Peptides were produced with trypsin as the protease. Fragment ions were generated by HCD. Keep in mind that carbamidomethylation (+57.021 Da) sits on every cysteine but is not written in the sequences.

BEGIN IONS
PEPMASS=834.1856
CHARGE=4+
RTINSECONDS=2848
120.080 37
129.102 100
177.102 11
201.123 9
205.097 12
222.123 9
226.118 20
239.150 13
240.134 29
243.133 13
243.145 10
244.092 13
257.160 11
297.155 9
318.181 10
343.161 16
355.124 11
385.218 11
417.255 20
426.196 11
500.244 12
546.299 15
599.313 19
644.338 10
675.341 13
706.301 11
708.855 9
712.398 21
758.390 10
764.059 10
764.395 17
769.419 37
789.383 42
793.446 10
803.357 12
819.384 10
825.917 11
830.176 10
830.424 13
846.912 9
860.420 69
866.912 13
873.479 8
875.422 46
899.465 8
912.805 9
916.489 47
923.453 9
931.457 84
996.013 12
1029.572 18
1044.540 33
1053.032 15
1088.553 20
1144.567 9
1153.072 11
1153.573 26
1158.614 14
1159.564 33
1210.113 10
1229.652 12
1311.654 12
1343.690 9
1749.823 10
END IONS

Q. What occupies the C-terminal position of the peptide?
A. K = lysine.

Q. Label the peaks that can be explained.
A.
417.255 → y3
546.299 → y4
675.341 → y5
789.383 → y6
860.420 → y7
931.457 → y8
1044.540 → y9
1159.564 → y10
644.338 → y11²⁺
708.855 → y12²⁺
846.912 → y14²⁺
1749.823 → y15
875.422 → y15²⁺
996.013 → y17²⁺
1053.032 → y18²⁺
1088.553 → y19²⁺
1153.072 → y20²⁺
1311.654 → y23²⁺
257.160 → b2
385.218 → b3
500.244 → b4
599.313 → b5
712.398 → b6
769.419 → b7
916.489 → b8
1029.572 → b9
1158.614 → b10
1229.652 → b11
1343.690 → b12
764.059 → b20³⁺
129.102 → y1-H2O
866.912 → y15-NH3²⁺
923.453 → y16-NH3²⁺
1144.567 → y20-NH3²⁺
239.150 → b2-H2O
240.134 → b2-NH3
120.080 → b2-H2O²⁺
899.465 → b8-NH3
177.102 → GF-CO internal
205.097 → GF internal
243.133 → LE internal
243.145 → NK internal
244.092 → QD internal
318.181 → LGF internal
343.161 → QDV internal
764.395 → b20³⁺ 13C
1153.573 → y20²⁺ 13C

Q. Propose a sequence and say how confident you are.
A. KQQDVLGFLEANKIGFEEKDIAANEENRK
P(correct): 99%

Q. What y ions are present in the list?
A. y3, y4, y5, y6, y7, y8, y9, y10, y11, y12, y14, y15, y17, y18, y19, y20 and y23.

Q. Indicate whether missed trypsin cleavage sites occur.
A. Cleavage did not occur after K1, K13, K19 and R28; the total is 4.

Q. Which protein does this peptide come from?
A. Adapter SH3BGRL (SH3BGRL, O75368), residues 19 to 47.